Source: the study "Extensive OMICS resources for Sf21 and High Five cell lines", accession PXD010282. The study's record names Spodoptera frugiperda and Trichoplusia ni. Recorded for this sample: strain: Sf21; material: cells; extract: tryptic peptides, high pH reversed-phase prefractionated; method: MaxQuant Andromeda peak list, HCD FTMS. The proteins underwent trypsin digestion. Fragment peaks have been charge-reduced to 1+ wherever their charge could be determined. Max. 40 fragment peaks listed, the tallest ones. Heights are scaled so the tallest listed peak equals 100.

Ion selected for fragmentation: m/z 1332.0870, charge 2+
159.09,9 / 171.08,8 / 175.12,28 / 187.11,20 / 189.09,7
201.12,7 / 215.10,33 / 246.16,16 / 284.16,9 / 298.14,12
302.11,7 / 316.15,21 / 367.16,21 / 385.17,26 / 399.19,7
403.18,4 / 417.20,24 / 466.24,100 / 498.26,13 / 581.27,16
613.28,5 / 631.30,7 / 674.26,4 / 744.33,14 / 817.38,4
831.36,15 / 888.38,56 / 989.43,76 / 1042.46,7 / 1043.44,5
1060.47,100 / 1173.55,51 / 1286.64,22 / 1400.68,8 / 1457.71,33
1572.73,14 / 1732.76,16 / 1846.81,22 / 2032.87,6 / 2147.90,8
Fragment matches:
y4: 466.24
y10: 1060.47
y9: 989.43
y8: 888.38
y11: 1173.55
b2: 215.10
y14: 1457.71
y1: 175.12
b4-H2O: 385.17
int. TSLD: 417.20
y12: 1286.64
y17: 1846.81
b3: 316.15
a2: 187.11
y16: 1732.76
y2: 246.16
y5: 581.27
y7: 831.36
y6: 744.33
y15: 1572.73
b5-H2O: 498.26
b3-H2O: 298.14
imm W: 159.09
y13: 1400.68
y19: 2147.90
int. TS-H2O: 171.08
int. TS: 189.09
b6: 631.30
int. VT: 201.12
y10-H2O: 1042.46
int. DW: 302.11
y18: 2032.87
y10-NH3: 1043.44
b6-H2O: 613.28
b4: 403.18
b7: 817.38
First choice: DVTSLDWNC(cam)DGNLLATGSYDGYAR
Posterior probability: 0.99
Alternative assignments: none
Modified residues: carbamidomethylation on C9; Molecular formula: C113H167N31O42S; Precursor neutral mass: 2662.159 Da; Order not shown by the fragments: D1-V2, G21-Y22